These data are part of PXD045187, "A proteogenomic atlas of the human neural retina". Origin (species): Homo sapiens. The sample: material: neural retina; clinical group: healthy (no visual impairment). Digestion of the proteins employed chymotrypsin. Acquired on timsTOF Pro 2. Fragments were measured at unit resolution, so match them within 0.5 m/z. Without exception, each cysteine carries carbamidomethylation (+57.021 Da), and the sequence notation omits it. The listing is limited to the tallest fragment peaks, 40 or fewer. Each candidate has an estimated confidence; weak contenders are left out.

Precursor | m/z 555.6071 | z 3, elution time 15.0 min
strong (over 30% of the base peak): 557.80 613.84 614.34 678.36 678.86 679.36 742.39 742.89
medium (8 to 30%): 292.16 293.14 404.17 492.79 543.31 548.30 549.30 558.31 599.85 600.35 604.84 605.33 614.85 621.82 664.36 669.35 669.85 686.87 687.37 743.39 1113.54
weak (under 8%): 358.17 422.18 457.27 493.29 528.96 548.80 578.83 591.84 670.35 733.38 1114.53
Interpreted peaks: b6²⁺ = 358.17; b8²⁺ +AQ = 457.27; b9²⁺ +A = 492.79; b10 +E = 1113.54; b11²⁺ +I = 613.84; b12²⁺ +E = 678.36; b13²⁺ +Q = 742.39; y2-H2O = 292.16; y3-NH3 = 422.18; y5-NH3 = 664.36; b10-H2O²⁺ = 548.30; b11-H2O²⁺ = 604.84; b13-H2O²⁺ = 733.38; b5²⁺ or y2-NH3 = 293.14; y11²⁺ or b12-H2O²⁺ = 669.35; b10 M+1 = 1114.53
Candidate: KQAKEEAQAEIEQY 0.99
Modified residues: none; Chemical formula: C71H113N19O27; Theoretical neutral mass: 1663.8053 Da; Mass error: -3.5 ppm; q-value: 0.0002; Protein match: V-type proton ATPase subunit G 1 (ATP6V1G1, O75348); Residues: 34-47; Protein's organism: Homo sapiens; Precursor neutral mass: 1663.799 Da